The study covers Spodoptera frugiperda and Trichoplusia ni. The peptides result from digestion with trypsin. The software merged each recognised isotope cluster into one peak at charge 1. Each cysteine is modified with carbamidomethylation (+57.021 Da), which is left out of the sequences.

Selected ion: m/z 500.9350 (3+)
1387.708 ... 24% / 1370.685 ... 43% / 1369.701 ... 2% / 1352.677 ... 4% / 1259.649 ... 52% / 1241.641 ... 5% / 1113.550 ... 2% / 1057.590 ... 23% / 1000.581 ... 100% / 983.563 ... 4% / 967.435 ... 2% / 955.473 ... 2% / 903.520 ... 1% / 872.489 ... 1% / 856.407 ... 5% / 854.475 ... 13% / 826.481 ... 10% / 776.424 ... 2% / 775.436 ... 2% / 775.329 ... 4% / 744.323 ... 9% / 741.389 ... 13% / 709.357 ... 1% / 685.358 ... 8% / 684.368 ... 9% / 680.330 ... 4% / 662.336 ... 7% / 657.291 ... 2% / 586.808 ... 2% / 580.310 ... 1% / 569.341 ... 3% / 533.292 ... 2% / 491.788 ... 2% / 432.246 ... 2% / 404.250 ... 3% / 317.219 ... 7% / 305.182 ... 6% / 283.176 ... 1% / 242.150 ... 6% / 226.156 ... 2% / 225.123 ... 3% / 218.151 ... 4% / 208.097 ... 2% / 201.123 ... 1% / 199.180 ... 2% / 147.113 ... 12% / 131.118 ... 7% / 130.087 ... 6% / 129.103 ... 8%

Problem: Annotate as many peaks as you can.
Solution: 147.113 y1, 218.151 y2, 305.182 y3, 404.250 y4, 533.292 y5, 662.336 y6, 903.520 y8, 1057.590 y10, 586.808 y11(2+), 1259.649 y12, 1387.708 y13, 242.150 b2, 129.103 y1-H2O, 130.087 y1-NH3, 201.123 y2-NH3, 491.788 y9-H2O(2+), 1241.641 y12-H2O, 1369.701 y13-H2O, 1370.685 y13-NH3, 685.358 y13-H2O(2+), 225.123 b2-NH3, 709.357 b7-NH3, 226.156 int. PK, 283.176 int. GPK

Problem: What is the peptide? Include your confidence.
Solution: LQSDGPKIEEVSAK
Conf.: 0.99

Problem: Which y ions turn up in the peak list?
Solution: y1, y2, y3, y4, y5, y6, y8, y10, y11, y12 and y13.

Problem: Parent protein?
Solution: Glycogen debranching enzyme (LOC118281552, A0A9R0F1D8, Spodoptera frugiperda), residues 523 to 536 (other genes whose proteins hold it: 2).

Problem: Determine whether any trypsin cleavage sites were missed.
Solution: 1 missed: after K7.